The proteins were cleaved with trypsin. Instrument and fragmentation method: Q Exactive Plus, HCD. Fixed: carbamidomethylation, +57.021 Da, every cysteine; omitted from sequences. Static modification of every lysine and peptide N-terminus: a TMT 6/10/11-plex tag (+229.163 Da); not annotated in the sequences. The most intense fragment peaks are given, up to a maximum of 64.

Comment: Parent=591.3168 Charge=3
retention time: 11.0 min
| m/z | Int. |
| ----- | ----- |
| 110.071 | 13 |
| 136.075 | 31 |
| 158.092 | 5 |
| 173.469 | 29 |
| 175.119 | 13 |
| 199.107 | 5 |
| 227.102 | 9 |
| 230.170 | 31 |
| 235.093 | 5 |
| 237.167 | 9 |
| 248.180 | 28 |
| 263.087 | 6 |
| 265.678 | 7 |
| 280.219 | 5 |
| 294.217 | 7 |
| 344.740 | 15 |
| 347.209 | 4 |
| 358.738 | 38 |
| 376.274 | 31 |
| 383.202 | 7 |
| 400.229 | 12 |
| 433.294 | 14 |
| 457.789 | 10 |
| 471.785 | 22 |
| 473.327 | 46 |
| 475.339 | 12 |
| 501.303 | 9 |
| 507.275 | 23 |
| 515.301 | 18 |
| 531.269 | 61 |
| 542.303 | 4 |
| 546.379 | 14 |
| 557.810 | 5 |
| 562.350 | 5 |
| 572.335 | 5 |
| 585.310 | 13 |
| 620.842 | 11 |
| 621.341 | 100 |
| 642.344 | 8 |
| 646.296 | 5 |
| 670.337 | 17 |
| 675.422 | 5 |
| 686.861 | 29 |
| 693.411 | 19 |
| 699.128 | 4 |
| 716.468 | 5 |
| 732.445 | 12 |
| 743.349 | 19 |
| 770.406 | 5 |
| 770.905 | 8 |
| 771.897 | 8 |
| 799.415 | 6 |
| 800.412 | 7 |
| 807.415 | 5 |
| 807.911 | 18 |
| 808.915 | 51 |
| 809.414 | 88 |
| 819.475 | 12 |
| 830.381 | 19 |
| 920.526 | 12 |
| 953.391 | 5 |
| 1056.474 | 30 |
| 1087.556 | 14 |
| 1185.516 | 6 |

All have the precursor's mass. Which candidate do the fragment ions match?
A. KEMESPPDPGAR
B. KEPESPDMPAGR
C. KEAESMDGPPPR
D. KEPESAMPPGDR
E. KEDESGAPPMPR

(B)
How many b and y ions match? 9 for A, 17 for B, 7 for C, 11 for D and 7 for E.

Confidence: very high
Fragment assignments:
175.12,y1+
400.23,y4+
531.27,y5+
646.30,y6+
743.35,y7+
830.38,y8+
1056.47,y10+
1185.52,y11+
294.22,b1++
716.47,b2+
358.74,b2++
471.79,b4++
515.30,b5++
621.34,b7++
686.86,b8++
770.91,b10++
799.42,b11++
158.09,y1-NH3+
383.20,y4-NH3+
585.31,precursor-H2O+++
230.17,whole tag